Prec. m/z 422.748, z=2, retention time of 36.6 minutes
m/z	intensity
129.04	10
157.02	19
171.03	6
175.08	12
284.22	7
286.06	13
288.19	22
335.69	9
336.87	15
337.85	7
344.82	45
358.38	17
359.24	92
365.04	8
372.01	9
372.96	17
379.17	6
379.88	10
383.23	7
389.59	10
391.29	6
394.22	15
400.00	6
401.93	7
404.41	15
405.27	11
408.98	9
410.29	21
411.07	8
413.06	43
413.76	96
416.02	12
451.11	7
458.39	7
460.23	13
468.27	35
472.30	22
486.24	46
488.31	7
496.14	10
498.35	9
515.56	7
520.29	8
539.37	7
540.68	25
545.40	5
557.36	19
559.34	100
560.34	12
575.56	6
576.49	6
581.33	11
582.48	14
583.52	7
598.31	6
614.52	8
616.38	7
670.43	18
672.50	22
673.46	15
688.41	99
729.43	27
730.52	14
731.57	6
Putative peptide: GVESIALR
Match probability: 0.99
Runners-up: none close
Modified residues: none
Chemical formula: C36H65N11O12
Monoisotopic mass: 843.4814 Da
Share of listed intensity explained: 57%
Protein: Ubiquinone biosynthesis protein (SAMN02745229_01669, A0A1M5YSX0)
Location: 301-308
Residues the ladder does not order: none
Labelled peaks:
129.04	10	a2
157.02	19	b2
171.03	6	?
175.08	12	y1
284.22	7	?
286.06	13	b3
288.19	22	y2
335.69	9	?
336.87	15	?
337.85	7	?
344.82	45	y6^2
358.38	17	?
359.24	92	y3
365.04	8	?
372.01	9	?
372.96	17	?
379.17	6	?
379.88	10	?
383.23	7	?
389.59	10	?
391.29	6	?
394.22	15	y7^2
400.00	6	?
401.93	7	?
404.41	15	?
405.27	11	?
408.98	9	?
410.29	21	?
411.07	8	?
413.06	43	?
413.76	96	prec-H2O^2
416.02	12	?
451.11	7	?
458.39	7	?
460.23	13	?
468.27	35	b5-H2O
472.30	22	y4
486.24	46	b5
488.31	7	?
496.14	10	?
498.35	9	?
515.56	7	?
520.29	8	?
539.37	7	b6-H2O
540.68	25	?
545.40	5	?
557.36	19	b6
559.34	100	y5
560.34	12	y5+i
575.56	6	?
576.49	6	?
581.33	11	?
582.48	14	?
583.52	7	?
598.31	6	?
614.52	8	?
616.38	7	?
670.43	18	b7
672.50	22	?
673.46	15	?
688.41	99	y6
729.43	27	?
730.52	14	?
731.57	6	?

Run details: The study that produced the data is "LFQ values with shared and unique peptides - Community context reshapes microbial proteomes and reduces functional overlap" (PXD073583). Cell pellets sonicated, proteins separated by SDS-PAGE with in-gel digestion, or S-Trap plus basic pH reversed-phase fractionation for pairwise pellets; supernatants enriched with StrataClean beads then gel. C18 nanoLC, CID data-dependent MS/MS on LTQ Orbitrap, Velos Pro or Elite. Sample conditions: medium: YCFA medium. The proteins were cleaved with trypsin. The fragments were produced by CID. Fragment masses are of low resolution, good to about 0.5 m/z.